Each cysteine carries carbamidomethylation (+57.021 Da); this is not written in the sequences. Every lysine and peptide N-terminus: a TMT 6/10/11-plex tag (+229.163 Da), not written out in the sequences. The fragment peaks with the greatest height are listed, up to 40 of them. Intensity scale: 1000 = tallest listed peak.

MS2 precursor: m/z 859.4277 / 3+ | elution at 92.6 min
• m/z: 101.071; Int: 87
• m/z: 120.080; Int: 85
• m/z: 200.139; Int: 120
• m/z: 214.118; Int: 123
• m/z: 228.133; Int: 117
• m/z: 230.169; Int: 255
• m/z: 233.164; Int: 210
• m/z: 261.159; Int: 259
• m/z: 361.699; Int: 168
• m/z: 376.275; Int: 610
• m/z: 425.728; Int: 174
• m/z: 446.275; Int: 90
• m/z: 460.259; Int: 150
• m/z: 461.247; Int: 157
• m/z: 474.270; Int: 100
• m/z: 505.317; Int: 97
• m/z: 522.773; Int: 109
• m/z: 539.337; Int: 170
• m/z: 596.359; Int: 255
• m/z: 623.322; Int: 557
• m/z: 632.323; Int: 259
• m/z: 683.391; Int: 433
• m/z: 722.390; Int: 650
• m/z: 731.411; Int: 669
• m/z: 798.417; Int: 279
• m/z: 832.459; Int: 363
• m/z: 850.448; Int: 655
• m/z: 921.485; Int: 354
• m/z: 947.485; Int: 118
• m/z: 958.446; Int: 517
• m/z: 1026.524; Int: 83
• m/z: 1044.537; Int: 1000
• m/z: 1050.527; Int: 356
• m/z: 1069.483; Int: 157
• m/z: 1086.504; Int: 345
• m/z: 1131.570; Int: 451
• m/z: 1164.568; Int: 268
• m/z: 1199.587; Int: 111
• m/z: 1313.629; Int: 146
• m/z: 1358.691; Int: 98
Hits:
  TEYVQAENVNIQCDSGYK, probability 99%
PTMs: only the fixed ones
Intensity explained: 60%
Backbone bonds with an ion: 16 of 17
Protein: Sushi domain-containing protein (A0ABI7W889)
Position in protein: 104-121
Precursor neutral mass: 2575.261 Da
Residues the ladder does not order: T1-E2
Ions assigned: 101.07 is Q immonium; 200.14 is internal-VQ-28; 214.12 is internal-NV; 228.13 is internal-VQ; 230.17 is whole tag; 376.28 is y1; 460.26 is b2; 539.34 is y2; 596.36 is y3; 623.32 is b3; 683.39 is y4; 722.39 is b4; 798.42 is y5; 850.45 is b5; 921.49 is b6; 958.45 is y6; 1050.53 is b7; 1069.48 is y7-17; 1086.50 is y7; 1164.57 is b8; 1199.59 is y8; 1313.63 is y9

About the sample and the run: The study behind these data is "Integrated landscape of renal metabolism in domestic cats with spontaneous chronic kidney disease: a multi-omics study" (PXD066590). The sample comes from Felis catus. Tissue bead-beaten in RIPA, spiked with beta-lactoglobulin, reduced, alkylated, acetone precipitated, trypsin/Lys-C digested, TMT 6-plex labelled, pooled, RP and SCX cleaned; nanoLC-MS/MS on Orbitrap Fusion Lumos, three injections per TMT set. Conditions of this sample: material: kidney cortex. Protease: trypsin. Instrument: Orbitrap Fusion Lumos.